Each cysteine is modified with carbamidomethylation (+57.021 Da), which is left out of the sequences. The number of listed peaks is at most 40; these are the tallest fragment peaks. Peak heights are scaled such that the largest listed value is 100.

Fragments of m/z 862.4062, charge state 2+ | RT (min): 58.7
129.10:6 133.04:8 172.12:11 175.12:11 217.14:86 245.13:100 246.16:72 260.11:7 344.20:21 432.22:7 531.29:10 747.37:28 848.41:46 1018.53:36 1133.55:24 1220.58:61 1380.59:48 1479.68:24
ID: MLVCSDGLTSEVADAR (prob. 0.99)
Theoretical neutral mass: 1722.7917 Da; Bonds covered: 11 of 15; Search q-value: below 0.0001; Source protein: Serine/threonine protein phosphatase (MLI01_16190, A0A4Y4B8X0)
Ion assignments: imm C(cam) = 133.04; y1 = 175.12; a2 = 217.14; b2 = 245.13; y2 = 246.16; VC internal = 260.11; b3 = 344.20; y4 = 432.22; y5 = 531.29; y7 = 747.37; y8 = 848.41; y10 = 1018.53; y11 = 1133.55; y12 = 1220.58; y13 = 1380.59; y14 = 1479.68

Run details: The sample was taken from Microbacterium sp. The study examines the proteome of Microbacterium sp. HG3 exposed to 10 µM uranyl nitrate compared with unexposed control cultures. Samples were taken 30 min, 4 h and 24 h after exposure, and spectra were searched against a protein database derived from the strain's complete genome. The sample: strain: HG3. Proteins were cut into peptides with trypsin. Data were collected on Q Exactive HF.